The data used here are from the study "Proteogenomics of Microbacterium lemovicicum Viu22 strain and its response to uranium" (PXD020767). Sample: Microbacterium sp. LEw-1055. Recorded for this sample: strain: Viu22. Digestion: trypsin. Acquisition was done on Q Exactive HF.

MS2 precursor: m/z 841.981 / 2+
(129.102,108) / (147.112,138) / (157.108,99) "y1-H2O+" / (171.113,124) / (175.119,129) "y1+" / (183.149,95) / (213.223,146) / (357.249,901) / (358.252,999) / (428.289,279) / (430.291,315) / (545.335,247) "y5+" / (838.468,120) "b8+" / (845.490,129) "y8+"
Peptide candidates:
1. RPGIVTVDGKDAISVR | toss-up, 60%
2. something unlisted | toss-up, 40%